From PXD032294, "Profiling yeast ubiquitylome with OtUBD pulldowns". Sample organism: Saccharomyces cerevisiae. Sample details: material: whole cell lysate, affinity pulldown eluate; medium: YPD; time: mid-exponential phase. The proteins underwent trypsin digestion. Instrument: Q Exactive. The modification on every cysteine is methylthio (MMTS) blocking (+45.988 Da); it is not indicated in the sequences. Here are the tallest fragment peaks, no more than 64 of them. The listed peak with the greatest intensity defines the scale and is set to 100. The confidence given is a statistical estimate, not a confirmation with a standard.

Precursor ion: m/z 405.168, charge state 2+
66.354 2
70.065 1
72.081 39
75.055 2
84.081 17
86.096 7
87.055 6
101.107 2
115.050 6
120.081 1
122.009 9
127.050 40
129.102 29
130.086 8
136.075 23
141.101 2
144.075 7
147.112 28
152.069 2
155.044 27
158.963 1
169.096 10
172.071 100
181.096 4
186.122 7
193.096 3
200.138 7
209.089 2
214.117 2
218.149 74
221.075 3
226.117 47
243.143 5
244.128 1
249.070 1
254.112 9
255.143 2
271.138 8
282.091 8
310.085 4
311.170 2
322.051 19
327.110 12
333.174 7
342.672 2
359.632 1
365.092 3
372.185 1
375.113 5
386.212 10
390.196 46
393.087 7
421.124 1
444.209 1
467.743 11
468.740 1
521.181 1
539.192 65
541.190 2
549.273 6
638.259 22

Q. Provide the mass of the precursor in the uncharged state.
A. That works out to 808.321 Da: (m/z − 1.00728) × 2.

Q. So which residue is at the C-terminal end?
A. K (lysine).

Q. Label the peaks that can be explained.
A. 172.071 b2; 218.149 y2; 539.192 y5; 390.196 y4; 72.081 immonium V; 129.102 y1-H2O; 147.112 y1; 155.044 b2-NH3; 638.259 y6; 322.051 int(CGD); 84.081 immonium K-NH3; 254.112 b3-NH3; 130.086 y1-NH3; 271.138 b3; 393.087 int(CGDA); 333.174 y3; 186.122 int(NV-CO); 144.075 a2; 200.138 y2-H2O; 87.055 immonium N; 243.143 a3; 221.075 int(VC-CO); 214.117 int(NV); 101.107 immonium K; 372.185 y4-H2O; 521.181 y5-H2O; 249.070 int(VC)

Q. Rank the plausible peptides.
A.
  GNVCGDAK	high, 99%

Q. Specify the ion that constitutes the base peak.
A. That's b2 at m/z 172.071, in other words the first 2 residues (GN), charge 1+.

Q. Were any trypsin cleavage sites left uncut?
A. Zero missed sites.

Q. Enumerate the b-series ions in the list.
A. b2 and b3.

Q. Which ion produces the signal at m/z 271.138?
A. You are looking at b3 at m/z 271.138, which corresponds to the first 3 residues (GNV), charge 1+.